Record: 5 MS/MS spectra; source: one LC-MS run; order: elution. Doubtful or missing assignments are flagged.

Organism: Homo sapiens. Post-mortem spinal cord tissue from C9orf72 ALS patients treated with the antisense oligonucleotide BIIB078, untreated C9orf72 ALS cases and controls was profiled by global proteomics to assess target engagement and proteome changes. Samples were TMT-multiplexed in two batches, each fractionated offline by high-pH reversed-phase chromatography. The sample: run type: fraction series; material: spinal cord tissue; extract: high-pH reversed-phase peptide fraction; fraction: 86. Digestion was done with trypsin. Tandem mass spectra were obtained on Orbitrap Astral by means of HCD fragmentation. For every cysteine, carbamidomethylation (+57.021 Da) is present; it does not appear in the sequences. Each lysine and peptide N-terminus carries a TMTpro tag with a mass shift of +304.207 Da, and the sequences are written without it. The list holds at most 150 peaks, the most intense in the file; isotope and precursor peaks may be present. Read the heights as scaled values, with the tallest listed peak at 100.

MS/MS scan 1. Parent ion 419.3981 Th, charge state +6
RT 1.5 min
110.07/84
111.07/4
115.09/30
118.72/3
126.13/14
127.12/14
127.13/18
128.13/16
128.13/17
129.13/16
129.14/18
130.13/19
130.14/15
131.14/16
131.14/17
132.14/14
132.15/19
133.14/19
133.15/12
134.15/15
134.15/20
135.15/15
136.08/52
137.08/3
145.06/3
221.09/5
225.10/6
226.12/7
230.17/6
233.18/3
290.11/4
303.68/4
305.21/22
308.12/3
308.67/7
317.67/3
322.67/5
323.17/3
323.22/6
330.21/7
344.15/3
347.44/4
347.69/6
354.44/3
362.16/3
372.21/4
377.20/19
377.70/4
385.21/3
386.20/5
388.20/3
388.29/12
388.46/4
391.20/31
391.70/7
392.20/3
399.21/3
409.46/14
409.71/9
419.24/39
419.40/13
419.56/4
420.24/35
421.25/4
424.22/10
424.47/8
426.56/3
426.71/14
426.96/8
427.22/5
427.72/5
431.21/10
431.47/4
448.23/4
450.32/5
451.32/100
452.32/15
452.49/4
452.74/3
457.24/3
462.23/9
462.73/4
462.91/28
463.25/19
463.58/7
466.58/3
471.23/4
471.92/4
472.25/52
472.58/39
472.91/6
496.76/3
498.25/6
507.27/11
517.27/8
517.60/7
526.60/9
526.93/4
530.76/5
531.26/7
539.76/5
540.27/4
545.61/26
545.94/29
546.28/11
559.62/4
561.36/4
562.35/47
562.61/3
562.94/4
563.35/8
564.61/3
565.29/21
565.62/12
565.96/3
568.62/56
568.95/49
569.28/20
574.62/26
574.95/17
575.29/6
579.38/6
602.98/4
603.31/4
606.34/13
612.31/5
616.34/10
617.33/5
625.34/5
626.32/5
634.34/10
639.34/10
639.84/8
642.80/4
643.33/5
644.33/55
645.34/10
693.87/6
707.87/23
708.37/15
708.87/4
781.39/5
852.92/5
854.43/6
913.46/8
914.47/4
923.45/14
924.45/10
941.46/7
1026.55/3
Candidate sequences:
1. DSHHPARTAHYGSLPQK isolated at M+1 - very strong
Explained intensity: 60%
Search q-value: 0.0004
Neutral mass: 2510.345 Da (M+1 peak)
Annotated peaks:
451.32 → y1
110.07 → Imm-H
644.33 → b3
136.08 → Imm-Y
472.25 → b10³⁺
562.35 → y2-NH3
472.58 → b10³⁺+i
391.20 → b4²⁺
545.94 → b12³⁺+i
545.61 → b12³⁺
574.62 → b13³⁺
707.87 → b10²⁺
305.21 → intact tag
134.15 → reporter
130.13 → reporter
133.14 → reporter
132.15 → reporter
129.14 → reporter
127.13 → reporter
128.13 → reporter
131.14 → reporter
574.95 → b13³⁺+i
129.13 → reporter
128.13 → reporter
131.14 → reporter
130.14 → reporter
135.15 → reporter
708.37 → b10²⁺+i
134.15 → reporter
452.32 → y1+i
132.14 → reporter
127.12 → reporter
126.13 → reporter
133.15 → reporter
546.28 → b12³⁺+2i
507.27 → b2
616.34 → a3
639.34 → b9²⁺
645.34 → b3+i
634.34 → int(PARTAH)
526.60 → b11³⁺
563.35 → y2-NH3+i
639.84 → b9²⁺+i
226.12 → int(PQ)
330.21 → y3-NH3²⁺
391.70 → b4²⁺+i
579.38 → y2
225.10 → int(SH)
575.29 → b13³⁺+2i
472.91 → b10³⁺+2i
781.39 → b4
626.32 → b3-H2O
221.09 → int(YG)
612.31 → b14³⁺
322.67 → b3²⁺
708.87 → b10²⁺+2i
526.93 → b11³⁺+i
290.11 → int(YGS-H2O)
111.07 → Imm-H+i
145.06 → int(GS)
426.56 → b9³⁺
308.12 → int(YGS)
362.16 → int(SHH)
137.08 → Imm-Y+i
392.20 → b4²⁺+2i
344.15 → int(SHH-H2O)
323.17 → b3²⁺+i

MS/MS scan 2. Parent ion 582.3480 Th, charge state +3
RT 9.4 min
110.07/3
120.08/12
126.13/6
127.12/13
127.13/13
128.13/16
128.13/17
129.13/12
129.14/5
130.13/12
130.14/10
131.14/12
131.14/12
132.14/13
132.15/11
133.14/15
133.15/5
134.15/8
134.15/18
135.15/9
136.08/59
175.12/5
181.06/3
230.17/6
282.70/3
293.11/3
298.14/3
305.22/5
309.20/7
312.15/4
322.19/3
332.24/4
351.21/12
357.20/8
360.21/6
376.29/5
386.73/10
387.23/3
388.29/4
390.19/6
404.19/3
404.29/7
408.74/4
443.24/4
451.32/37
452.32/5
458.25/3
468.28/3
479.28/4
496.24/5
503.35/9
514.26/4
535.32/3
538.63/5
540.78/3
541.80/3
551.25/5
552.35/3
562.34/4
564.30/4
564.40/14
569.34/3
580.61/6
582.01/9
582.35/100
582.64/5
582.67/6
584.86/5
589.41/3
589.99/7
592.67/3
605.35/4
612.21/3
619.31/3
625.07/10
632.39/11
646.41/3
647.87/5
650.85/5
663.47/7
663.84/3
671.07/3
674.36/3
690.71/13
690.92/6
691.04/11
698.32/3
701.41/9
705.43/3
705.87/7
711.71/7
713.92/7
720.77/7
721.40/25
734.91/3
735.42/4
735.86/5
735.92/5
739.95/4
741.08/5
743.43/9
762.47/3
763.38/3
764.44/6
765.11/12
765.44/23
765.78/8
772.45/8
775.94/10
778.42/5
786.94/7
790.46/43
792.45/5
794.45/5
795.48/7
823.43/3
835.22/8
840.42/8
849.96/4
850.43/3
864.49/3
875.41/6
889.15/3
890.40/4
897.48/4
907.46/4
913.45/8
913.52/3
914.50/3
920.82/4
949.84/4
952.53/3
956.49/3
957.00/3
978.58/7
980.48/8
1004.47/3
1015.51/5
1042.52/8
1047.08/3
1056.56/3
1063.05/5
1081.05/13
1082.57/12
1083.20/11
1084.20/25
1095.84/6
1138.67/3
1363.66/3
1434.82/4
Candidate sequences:
1. VVESAYEVIK - very strong
Explained intensity: 46%
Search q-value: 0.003
Neutral mass: 1744.022 Da
Cleavage: one end was not made by the enzyme
Annotated peaks:
582.35 → prec³⁺
136.08 → Imm-Y
790.46 → b5
451.32 → y1
134.15 → reporter
128.13 → reporter
128.13 → reporter
133.14 → reporter
564.40 → y2
132.14 → reporter
127.12 → reporter
127.13 → reporter
129.13 → reporter
131.14 → reporter
1082.57 → b7
130.13 → reporter
131.14 → reporter
632.39 → b3
132.15 → reporter
130.14 → reporter
503.35 → b2
135.15 → reporter
701.41 → b4-H2O
772.45 → b5-H2O
134.15 → reporter
663.47 → y3
404.29 → b1
126.13 → reporter
133.15 → reporter
452.32 → y1+i
129.14 → reporter
376.29 → a1
305.22 → intact tag
332.24 → y3²⁺
282.70 → y2²⁺
762.47 → a5

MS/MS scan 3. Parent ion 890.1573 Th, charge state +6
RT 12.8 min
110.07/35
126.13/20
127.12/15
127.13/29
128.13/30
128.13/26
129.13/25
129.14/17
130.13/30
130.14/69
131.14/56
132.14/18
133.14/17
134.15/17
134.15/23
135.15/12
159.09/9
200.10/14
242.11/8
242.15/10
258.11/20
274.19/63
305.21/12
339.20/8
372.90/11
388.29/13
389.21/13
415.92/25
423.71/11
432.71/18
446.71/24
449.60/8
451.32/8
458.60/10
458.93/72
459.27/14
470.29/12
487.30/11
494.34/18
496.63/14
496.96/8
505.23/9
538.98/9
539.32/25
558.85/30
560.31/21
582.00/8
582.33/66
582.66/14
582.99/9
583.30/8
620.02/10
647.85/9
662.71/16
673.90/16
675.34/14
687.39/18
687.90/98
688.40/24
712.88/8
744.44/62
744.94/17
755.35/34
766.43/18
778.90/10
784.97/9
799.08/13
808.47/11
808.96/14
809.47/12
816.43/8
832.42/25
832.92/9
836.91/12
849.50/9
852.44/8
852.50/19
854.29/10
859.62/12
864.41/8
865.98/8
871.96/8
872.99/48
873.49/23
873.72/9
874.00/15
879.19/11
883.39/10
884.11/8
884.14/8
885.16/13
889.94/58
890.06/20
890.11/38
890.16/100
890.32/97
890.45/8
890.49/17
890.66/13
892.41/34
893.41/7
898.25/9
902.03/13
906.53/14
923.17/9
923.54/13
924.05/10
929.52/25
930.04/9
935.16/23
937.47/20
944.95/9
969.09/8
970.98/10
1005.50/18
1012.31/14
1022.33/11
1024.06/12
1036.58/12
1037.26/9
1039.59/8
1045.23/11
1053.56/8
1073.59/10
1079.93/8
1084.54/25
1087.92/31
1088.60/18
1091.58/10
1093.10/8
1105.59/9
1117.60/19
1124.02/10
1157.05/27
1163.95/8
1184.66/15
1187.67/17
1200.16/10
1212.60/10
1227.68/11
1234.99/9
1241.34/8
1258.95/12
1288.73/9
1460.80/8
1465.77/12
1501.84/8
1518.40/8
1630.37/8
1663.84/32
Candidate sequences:
1. KLHEEEIQELQAQ(deam)IQEQHVQIDVDVSKPDLTAALRDVR isolated at M+1 - very weak
2. KLHEEEIQELQAQIQ(deam)EQHVQIDVDVSKPDLTAALRDVR isolated at M+1 - very weak
3. KLHEEEIQELQAQIQEQHVQ(deam)IDVDVSKPDLTAALRDVR isolated at M+1 - very weak
4. KLHEEEIQELQAQIQEQ(deam)HVQIDVDVSKPDLTAALRDVR isolated at M+1 - very weak
Neutral mass: 5334.900 Da (M+1 peak)
Annotated peaks for the first candidate:
687.90 → b6²⁺
458.93 → b6³⁺
130.14 → reporter
582.33 → b9³⁺
274.19 → y2
744.44 → b7²⁺
131.14 → reporter
872.99 → b9²⁺
110.07 → Imm-H
128.13 → reporter
130.13 → reporter
558.85 → b4²⁺
127.13 → reporter
128.13 → reporter
129.13 → reporter
415.92 → b5³⁺
929.52 → b10²⁺
539.32 → b8³⁺
688.40 → b6²⁺+i
134.15 → reporter
873.49 → b9²⁺+i
126.13 → reporter
494.34 → b3²⁺
132.14 → reporter
744.94 → b7²⁺+i
129.14 → reporter
134.15 → reporter
133.14 → reporter
662.71 → b11³⁺
127.12 → reporter
459.27 → b6³⁺+i
496.63 → b7³⁺
582.66 → b9³⁺+i
389.21 → y3
135.15 → reporter
305.21 → intact tag
808.47 → b8²⁺
372.90 → b4³⁺
620.02 → b10³⁺
582.99 → b9³⁺+2i
496.96 → b7³⁺+i
1630.37 → b22-NH3²⁺

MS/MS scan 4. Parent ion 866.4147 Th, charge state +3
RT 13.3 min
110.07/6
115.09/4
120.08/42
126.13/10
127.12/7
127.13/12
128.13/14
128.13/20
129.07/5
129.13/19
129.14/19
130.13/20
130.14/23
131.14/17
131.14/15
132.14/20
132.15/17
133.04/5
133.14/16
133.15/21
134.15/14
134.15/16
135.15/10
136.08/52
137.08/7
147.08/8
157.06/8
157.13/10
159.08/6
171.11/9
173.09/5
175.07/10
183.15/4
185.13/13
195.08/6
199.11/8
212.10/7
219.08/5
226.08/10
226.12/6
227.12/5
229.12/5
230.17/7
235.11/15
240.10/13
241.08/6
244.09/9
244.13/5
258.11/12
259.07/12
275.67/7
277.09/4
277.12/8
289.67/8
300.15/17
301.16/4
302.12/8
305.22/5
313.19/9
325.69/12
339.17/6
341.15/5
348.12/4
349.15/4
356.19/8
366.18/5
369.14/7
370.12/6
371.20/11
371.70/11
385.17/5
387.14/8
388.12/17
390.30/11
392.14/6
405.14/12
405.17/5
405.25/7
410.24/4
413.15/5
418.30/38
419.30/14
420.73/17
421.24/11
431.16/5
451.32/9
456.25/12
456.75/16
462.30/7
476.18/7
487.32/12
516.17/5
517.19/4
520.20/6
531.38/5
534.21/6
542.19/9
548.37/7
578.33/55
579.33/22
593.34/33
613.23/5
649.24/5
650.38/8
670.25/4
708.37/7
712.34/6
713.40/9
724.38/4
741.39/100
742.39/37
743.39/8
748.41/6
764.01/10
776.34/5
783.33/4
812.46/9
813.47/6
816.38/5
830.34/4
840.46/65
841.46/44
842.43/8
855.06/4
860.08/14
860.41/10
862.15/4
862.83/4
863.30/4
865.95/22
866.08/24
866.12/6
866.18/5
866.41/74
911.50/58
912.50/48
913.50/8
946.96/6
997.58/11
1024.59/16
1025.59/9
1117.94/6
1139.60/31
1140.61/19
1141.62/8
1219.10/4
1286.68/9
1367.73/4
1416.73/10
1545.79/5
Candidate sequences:
1. LCYVALDFEQEMATAASSSSL - strong
Explained intensity: 60%
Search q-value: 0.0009
Neutral mass: 2596.222 Da
Cleavage: one end was not made by the enzyme
Annotated peaks:
741.39 → b3
840.46 → b4
911.50 → b5
578.33 → b2
136.08 → Imm-Y
912.50 → b5+i
841.46 → b4+i
120.08 → Imm-F
418.30 → b1
742.39 → b3+i
1139.60 → b7
130.14 → reporter
579.33 → b2+i
133.15 → reporter
128.13 → reporter
132.14 → reporter
130.13 → reporter
129.14 → reporter
1140.61 → b7+i
129.13 → reporter
131.14 → reporter
132.15 → reporter
300.15 → int(ALD)
133.14 → reporter
134.15 → reporter
131.14 → reporter
419.30 → b1+i
134.15 → reporter
128.13 → reporter
185.13 → int(AL)
240.10 → int(EQ-H2O)
127.13 → reporter
258.11 → int(EQ)
390.30 → a1
157.13 → int(AL-CO)
126.13 → reporter
135.15 → reporter
175.07 → int(SS)
812.46 → a4
713.40 → a3
171.11 → int(VA)
1286.68 → b8
277.12 → int(FE)
147.08 → int(SS-CO)
743.39 → b3+2i
913.50 → b5+2i
1141.62 → b7+2i
157.06 → int(SS-H2O)
127.12 → reporter
137.08 → Imm-Y+i
392.14 → int(DFE)
534.21 → int(FEQE)
520.20 → int(DFEQ)
813.47 → a4+i
159.08 → int(AS)
226.12 → int(ATA-H2O)
244.13 → int(ATA)
173.09 → int(AT)
229.12 → int(LD)
133.04 → Imm-C(cam)
405.17 → int(FEQ)
301.16 → int(ALD)+i

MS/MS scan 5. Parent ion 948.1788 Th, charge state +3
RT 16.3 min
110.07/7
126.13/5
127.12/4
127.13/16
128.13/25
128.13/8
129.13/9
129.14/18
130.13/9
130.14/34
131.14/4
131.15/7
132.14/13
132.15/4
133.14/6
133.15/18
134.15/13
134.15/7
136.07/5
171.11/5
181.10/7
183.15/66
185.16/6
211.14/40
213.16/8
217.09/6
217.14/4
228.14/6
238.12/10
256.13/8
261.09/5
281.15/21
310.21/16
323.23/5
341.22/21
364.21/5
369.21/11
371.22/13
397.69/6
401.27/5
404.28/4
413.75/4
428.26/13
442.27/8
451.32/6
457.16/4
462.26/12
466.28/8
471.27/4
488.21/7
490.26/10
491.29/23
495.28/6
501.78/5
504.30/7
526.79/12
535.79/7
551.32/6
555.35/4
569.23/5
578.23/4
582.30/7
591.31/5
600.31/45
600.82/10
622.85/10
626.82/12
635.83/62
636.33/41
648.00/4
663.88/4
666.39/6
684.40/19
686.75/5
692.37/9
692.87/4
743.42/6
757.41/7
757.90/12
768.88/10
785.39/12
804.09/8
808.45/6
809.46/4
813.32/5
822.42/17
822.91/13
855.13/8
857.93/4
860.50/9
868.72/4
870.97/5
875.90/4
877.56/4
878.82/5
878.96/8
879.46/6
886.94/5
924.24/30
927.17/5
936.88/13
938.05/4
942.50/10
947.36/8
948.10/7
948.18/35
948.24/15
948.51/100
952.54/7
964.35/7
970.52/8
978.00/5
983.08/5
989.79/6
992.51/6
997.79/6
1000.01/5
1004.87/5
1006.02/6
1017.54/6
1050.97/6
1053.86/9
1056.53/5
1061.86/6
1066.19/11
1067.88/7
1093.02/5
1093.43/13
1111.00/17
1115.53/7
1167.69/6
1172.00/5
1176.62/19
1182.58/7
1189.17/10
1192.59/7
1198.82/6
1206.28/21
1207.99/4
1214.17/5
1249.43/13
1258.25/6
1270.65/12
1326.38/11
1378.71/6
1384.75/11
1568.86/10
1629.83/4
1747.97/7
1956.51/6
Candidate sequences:
1. HLEGLSEEAIMELNLPTGIPIVY - very strong
Explained intensity: 51%
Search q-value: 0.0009
Neutral mass: 2841.515 Da
Cleavage: one end was not made by the enzyme
Annotated peaks:
948.51 → prec³⁺+i
635.83 → b9²⁺
600.31 → b8²⁺
636.33 → b9²⁺+i
948.18 → prec³⁺
130.14 → reporter
128.13 → reporter
491.29 → y4
281.15 → y2
341.22 → int(LNL)
684.40 → b3
1176.62 → b19²⁺
129.14 → reporter
133.15 → reporter
822.42 → b12²⁺
310.21 → int(PIV)
127.13 → reporter
134.15 → reporter
132.14 → reporter
371.22 → b4²⁺
526.79 → b7-H2O²⁺
462.26 → b6-H2O²⁺
757.90 → b11²⁺
1270.65 → b9
626.82 → b9-H2O²⁺
369.21 → int(LPTG)
942.50 → prec-NH3³⁺
600.82 → b8²⁺+i
238.12 → int(PTG-H2O)
129.13 → reporter
692.37 → b10²⁺
130.13 → reporter
442.27 → b1
128.13 → reporter
256.13 → int(PTG)
878.96 → b13²⁺
110.07 → Imm-H
134.15 → reporter
488.21 → int(MELN)
131.15 → reporter
535.79 → b7²⁺
666.39 → b3-H2O
133.14 → reporter
992.51 → b15²⁺
879.46 → b13²⁺+i
591.31 → b8-H2O²⁺
126.13 → reporter
136.07 → Imm-Y
471.27 → b6²⁺
692.87 → b10²⁺+i
131.14 → reporter
132.15 → reporter
555.35 → b2
127.12 → reporter